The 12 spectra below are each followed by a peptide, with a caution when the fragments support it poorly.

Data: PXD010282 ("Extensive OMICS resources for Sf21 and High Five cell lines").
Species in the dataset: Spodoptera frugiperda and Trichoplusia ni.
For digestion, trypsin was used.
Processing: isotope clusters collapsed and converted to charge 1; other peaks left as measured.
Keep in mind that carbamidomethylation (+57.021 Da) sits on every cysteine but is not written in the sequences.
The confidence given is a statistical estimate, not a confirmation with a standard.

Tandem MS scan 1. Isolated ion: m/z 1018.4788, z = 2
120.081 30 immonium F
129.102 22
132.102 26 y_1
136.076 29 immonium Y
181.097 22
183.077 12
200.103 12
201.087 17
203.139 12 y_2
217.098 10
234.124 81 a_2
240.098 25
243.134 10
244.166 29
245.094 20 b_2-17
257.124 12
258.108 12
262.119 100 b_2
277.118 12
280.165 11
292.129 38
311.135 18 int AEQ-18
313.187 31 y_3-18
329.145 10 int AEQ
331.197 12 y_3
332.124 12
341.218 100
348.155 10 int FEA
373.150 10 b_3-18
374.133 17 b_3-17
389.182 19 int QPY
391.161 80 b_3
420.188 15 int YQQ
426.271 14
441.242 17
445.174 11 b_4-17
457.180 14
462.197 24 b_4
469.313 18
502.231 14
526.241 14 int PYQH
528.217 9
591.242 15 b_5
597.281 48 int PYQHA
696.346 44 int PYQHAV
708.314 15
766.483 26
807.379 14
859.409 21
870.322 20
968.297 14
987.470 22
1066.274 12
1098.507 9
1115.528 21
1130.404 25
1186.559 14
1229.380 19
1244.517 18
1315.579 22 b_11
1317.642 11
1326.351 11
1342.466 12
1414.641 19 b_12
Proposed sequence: NFEAEQPYQHAVYQQAL
Conf.: secure
Other candidates: nothing close
Modified residues: none
Molecular formula: C92H130N24O29
Theoretical neutral mass: 2034.9436 Da
Error: -0.2 ppm
Intensity explained: 50%
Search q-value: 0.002

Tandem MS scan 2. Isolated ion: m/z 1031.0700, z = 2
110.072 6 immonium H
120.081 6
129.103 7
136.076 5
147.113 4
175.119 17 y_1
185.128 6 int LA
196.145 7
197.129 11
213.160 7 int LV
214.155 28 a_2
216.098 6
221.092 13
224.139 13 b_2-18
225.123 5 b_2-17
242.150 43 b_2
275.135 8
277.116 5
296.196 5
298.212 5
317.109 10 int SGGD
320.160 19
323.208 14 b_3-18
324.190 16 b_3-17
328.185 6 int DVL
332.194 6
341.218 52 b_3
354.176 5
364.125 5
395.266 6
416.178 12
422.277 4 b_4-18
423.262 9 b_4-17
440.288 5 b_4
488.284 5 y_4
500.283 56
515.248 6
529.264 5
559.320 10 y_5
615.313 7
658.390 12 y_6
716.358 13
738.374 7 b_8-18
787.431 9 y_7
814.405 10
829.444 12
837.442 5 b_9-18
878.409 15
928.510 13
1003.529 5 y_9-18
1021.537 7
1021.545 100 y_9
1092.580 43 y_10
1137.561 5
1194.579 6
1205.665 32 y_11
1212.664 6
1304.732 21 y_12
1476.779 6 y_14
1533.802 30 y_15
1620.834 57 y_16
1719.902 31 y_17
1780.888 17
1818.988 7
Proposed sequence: QLVVSGGDVLAPHEVAALER picked at isotope +1
Conf.: probable
Other candidates: nothing close
Modified residues: none
Molecular formula: C90H150N26O29
Theoretical neutral mass: 2059.1062 Da
Intensity explained: 66%
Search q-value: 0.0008

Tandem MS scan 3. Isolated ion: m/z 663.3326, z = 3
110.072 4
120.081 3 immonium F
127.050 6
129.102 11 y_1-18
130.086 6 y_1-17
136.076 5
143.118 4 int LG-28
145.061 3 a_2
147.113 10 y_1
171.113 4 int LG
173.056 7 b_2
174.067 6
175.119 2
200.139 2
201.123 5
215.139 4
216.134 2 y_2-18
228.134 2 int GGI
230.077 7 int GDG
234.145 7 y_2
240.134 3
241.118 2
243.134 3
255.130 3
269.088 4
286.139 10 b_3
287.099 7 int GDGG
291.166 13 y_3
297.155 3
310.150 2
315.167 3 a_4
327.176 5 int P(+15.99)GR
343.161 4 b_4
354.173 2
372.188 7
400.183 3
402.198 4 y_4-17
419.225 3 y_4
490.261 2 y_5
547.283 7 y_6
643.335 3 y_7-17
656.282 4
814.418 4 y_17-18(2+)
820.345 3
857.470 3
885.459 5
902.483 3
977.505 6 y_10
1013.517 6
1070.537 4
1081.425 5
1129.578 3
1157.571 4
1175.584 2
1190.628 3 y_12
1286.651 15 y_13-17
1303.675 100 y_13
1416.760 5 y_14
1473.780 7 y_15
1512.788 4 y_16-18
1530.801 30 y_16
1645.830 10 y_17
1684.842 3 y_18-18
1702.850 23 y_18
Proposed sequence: GDLGDGGIP(+15.99)GRP(+15.99)GFIGAQGSK
Conf.: favoured
Other candidates: nothing close

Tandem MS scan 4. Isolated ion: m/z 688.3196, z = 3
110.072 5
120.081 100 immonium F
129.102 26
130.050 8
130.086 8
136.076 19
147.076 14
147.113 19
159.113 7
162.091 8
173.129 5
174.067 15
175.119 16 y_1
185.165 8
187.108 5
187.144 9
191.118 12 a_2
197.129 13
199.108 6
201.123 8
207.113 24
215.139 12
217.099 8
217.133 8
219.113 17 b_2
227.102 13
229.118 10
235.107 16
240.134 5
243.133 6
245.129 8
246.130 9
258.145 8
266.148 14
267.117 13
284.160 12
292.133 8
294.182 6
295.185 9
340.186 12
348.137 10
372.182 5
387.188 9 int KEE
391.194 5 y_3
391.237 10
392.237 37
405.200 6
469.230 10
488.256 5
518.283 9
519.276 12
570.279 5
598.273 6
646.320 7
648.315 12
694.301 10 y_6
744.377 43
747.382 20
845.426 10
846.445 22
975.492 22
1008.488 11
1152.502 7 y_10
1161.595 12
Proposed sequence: FAVEMGFKEESLSTDESR picked at isotope +1
Conf.: favoured
Other candidates: nothing close

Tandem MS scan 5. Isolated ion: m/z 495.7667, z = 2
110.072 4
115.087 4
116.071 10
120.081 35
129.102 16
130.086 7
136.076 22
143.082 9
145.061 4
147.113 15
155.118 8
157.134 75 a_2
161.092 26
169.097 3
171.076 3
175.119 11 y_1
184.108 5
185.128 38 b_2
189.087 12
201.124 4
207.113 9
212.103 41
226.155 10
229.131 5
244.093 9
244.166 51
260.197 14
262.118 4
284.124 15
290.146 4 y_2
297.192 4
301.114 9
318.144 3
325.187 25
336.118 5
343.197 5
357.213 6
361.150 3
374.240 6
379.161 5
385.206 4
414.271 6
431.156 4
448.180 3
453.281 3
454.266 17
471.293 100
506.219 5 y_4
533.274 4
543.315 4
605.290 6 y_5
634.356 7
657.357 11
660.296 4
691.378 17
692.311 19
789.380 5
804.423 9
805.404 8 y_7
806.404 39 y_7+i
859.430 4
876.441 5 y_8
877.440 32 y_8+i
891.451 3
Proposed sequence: IAISVSEDR picked at isotope +1
Conf.: probable
Other candidates: nothing close
Modified residues: none
Molecular formula: C41H72N12O16
Theoretical neutral mass: 988.5189 Da
Intensity explained: 26%
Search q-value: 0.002

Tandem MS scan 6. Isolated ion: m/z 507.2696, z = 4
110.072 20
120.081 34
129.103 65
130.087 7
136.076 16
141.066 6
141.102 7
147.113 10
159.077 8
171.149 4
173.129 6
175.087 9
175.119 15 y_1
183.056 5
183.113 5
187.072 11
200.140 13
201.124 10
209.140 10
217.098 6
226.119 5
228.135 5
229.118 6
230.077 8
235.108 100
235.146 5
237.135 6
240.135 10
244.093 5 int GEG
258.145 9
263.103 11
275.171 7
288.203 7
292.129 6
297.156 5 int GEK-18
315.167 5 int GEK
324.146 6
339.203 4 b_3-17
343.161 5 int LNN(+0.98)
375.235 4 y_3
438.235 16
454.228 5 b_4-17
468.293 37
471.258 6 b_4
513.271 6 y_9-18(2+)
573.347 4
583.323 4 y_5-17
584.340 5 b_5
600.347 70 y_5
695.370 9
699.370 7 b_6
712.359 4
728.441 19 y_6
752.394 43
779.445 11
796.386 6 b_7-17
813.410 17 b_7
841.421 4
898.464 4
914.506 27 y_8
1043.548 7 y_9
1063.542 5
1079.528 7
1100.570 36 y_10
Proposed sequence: KLNN(+0.98)LDNLGEGEKPQLSR
Conf.: uncertain
Other candidates: KLN(+0.98)NLDNLGEGEKPQLSR, uncertain
Localization is not certain.
Organism: Spodoptera frugiperda

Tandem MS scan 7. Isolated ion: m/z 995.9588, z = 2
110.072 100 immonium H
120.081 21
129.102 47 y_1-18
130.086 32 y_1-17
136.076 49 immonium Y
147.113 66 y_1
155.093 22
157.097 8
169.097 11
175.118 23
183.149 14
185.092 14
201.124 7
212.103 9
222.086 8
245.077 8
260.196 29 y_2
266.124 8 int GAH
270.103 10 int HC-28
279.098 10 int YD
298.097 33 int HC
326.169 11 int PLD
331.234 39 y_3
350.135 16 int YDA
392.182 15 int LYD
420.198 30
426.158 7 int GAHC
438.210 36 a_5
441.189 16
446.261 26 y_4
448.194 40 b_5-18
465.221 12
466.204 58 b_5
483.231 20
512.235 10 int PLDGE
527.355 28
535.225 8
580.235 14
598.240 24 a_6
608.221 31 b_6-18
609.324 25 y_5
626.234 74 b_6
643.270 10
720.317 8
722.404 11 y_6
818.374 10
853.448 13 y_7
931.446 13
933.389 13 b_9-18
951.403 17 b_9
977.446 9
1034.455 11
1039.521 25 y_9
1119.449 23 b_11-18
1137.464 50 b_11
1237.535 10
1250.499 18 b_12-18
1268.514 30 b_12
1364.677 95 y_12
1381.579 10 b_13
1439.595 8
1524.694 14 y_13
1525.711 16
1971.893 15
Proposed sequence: EAGAHCPLDGEMLYDALK picked at isotope +1
Conf.: secure
Other candidates: nothing close
Modified residues: only the fixed ones
Molecular formula: C85H132N22O29S2
Theoretical neutral mass: 1988.8972 Da
Intensity explained: 75%
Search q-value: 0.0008
Organism: Spodoptera frugiperda

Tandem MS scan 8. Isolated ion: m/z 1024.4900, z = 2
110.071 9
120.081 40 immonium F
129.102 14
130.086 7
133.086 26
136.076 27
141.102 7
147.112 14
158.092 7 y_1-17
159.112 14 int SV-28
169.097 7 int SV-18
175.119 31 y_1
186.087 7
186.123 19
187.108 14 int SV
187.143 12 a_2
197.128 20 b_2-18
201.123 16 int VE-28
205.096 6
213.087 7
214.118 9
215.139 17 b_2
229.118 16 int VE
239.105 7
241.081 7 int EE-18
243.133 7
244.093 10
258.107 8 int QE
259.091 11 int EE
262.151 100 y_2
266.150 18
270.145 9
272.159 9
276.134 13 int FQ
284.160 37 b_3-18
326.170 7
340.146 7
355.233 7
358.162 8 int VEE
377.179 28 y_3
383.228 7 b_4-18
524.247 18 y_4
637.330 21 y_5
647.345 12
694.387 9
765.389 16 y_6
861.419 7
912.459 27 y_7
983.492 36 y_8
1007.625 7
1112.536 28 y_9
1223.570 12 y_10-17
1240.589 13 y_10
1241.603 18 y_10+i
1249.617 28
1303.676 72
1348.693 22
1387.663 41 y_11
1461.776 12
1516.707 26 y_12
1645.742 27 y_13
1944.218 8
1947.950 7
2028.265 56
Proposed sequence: LTSVEEFQEAFQLFDSR picked at isotope +2
Conf.: probable
Other candidates: nothing close
Modified residues: none
Molecular formula: C92H136N22O31
Theoretical neutral mass: 2044.9742 Da
Intensity explained: 60%
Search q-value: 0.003
Organism: Spodoptera frugiperda

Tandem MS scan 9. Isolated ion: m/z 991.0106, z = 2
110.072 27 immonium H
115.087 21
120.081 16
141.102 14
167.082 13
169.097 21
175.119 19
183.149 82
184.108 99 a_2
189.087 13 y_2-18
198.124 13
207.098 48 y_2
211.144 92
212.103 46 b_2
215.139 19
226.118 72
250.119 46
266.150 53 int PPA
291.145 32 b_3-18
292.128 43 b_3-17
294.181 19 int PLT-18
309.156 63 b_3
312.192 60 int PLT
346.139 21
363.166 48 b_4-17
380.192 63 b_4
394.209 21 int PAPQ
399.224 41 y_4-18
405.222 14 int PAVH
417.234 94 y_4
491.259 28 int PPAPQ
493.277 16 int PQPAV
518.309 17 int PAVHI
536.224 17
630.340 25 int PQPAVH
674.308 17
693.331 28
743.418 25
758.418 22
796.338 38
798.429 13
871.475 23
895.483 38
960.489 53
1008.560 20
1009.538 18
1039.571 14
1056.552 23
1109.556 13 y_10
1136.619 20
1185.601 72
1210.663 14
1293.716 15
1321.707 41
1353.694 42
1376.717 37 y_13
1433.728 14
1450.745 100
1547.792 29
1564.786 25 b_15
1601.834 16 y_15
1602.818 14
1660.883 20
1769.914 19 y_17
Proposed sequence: NPPAPQPAVHIQGQEPLTS
Conf.: probable
Other candidates: nothing close
Modified residues: none
Molecular formula: C87H137N25O28
Theoretical neutral mass: 1980.0065 Da
Error: +0.1 ppm
Intensity explained: 45%
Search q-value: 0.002

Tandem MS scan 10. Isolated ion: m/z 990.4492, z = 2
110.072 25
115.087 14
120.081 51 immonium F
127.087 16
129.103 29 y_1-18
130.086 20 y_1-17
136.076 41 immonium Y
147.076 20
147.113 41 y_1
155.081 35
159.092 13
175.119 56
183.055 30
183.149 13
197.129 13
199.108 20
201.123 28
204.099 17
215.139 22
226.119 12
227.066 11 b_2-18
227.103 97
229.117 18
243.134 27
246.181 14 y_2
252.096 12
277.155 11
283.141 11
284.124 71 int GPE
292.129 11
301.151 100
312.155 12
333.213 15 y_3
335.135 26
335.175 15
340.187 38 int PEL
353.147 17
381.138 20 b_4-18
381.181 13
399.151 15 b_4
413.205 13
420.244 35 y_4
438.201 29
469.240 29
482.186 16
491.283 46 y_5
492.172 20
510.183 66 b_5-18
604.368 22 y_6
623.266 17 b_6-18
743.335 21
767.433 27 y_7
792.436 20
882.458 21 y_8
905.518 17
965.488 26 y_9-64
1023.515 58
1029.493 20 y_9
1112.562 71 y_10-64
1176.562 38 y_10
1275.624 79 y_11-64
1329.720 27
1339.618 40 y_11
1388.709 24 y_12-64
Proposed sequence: EN(+0.98)GPELYFM(+15.99)DYLASSVK
Conf.: secure
Other candidates: nothing close
Modified residues: deamidation on N2 and oxidation on M9
Molecular formula: C89H130N18O31S
Theoretical neutral mass: 1978.8870 Da
Error: -1.6 ppm
Intensity explained: 48%
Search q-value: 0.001

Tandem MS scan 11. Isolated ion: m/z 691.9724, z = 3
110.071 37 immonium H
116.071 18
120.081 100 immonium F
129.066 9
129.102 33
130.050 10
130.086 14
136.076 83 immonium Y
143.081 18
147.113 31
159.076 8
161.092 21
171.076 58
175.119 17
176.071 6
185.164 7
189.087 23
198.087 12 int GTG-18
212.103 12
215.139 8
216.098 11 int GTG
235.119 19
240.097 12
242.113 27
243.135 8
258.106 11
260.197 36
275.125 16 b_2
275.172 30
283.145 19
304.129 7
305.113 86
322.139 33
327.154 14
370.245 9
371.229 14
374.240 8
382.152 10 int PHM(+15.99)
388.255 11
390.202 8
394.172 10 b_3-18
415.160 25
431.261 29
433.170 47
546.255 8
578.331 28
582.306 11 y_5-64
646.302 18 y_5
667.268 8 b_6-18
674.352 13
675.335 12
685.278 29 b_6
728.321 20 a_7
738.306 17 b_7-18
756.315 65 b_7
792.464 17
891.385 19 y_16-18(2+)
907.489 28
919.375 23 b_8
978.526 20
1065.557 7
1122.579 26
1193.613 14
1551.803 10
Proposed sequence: HHHTDGAYFGTGFPHM(+15.99)VF
Conf.: uncertain
Other candidates: HHHTDGAYFGTGFP(+15.99)HMVF, outside chance; HHHTDGAYFGTGFPH(+15.99)MVF, outside chance
Localization is not certain.

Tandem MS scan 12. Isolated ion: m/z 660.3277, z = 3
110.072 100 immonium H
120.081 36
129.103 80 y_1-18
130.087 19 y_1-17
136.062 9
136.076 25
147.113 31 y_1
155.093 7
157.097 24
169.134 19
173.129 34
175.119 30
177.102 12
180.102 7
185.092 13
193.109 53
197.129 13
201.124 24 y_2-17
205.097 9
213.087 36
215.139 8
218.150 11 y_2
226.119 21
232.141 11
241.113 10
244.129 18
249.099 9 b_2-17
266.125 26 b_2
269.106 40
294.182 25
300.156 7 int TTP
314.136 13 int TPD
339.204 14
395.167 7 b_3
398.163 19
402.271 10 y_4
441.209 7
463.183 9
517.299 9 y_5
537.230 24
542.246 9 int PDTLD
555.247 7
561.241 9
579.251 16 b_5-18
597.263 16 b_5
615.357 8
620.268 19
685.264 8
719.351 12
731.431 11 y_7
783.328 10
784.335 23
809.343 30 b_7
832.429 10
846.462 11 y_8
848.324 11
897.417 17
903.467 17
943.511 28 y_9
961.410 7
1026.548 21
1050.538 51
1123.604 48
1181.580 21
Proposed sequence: HQETTPDLNPDTLDALAK
Conf.: secure
Other candidates: nothing close
Modified residues: none
Molecular formula: C84H135N23O32
Theoretical neutral mass: 1977.9643 Da
Error: -1.6 ppm
Intensity explained: 36%
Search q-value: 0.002